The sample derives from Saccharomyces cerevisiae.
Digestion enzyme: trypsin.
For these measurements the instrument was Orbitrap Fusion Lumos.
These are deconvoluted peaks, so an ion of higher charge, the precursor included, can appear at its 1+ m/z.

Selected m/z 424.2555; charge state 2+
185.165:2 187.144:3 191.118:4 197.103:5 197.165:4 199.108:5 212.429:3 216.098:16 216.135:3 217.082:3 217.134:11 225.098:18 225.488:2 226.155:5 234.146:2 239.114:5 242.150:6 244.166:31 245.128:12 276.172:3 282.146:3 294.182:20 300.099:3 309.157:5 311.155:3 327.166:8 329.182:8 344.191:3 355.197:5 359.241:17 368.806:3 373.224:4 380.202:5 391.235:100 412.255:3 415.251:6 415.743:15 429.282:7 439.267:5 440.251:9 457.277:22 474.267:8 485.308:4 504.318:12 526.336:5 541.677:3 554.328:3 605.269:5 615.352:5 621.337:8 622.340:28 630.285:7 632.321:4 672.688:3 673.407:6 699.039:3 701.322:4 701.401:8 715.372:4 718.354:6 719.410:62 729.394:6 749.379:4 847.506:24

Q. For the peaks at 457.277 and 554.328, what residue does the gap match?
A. Gap of 97.051 observed, consistent with residue mass 97.053 for proline (P).

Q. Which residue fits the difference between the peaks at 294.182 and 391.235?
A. Spacing 97.053 -> proline (P), residue mass 97.053.

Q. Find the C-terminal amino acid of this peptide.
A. The residue is lysine (K).

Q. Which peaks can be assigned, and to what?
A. b2-17 (199.108); int. SQ (216.098); b2 (216.135); int. PF-28 (217.134); int. QI (242.150); int. PF (245.128); y2-18 (276.172); y2 (294.182); b3-17 (327.166); int. SQI (329.182); b3 (344.191); y3-18 (373.224); y3 (391.235); parent-18(2+) (415.251); parent-17(2+) (415.743); a4 (429.282); b4-18 (439.267); b4-17 (440.251); b4 (457.277); y4 (504.318); a5 (526.336); b5 (554.328); y5-17 (615.352); a6 (673.407); b6 (701.401); y6 (719.410); parent (847.506)

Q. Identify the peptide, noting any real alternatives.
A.
1. KSQIPFK (99%)

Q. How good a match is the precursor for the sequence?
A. Since the calculated m/z is 424.2554, the error works out to +0.1 ppm.